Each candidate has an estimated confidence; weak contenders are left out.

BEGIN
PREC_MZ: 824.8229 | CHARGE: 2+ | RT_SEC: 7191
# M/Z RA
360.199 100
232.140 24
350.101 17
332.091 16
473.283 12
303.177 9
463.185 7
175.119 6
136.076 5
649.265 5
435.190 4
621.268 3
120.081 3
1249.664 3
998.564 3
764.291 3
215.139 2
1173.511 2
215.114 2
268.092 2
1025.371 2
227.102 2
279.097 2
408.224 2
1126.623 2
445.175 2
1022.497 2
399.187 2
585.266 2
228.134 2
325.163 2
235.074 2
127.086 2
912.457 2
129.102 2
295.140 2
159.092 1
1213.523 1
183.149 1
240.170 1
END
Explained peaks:
175.119 → y1
232.140 → y2
303.177 → y3
360.199 → y4
473.283 → y5
350.101 → b3
463.185 → b4
649.265 → b5
764.291 → b6
1025.371 → b8
215.114 → y2-NH3
332.091 → b3-H2O
399.187 → b4-CH4SO
445.175 → b4-H2O
585.266 → b5-CH4SO
435.190 → a4
621.268 → a5
235.074 → int(SM(+15.99))
159.092 → W immonium
Proposed peptides:
  DSM(+15.99)IWDC(+57.02)TC(+47.98)IGAGR (90%)
Mods: oxidation on M3, carbamidomethylation on C7 and trioxidation on C9
Theoretical neutral mass: 1647.6327 Da
Bonds covered: 10 of 13
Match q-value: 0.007
Taxon: Homo sapiens
Stretches of unproven order: D1-M3, C7-T8

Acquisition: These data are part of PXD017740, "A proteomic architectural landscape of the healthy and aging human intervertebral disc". The sample was taken from Homo sapiens. The sample: material: intervertebral disc; extract: 4M guanidine hydrochloride extract, tryptic peptides; fraction: high pH reversed-phase fraction 2. Proteins were digested with trypsin. Instrument used: Orbitrap Fusion Lumos. Fragmentation used: HCD.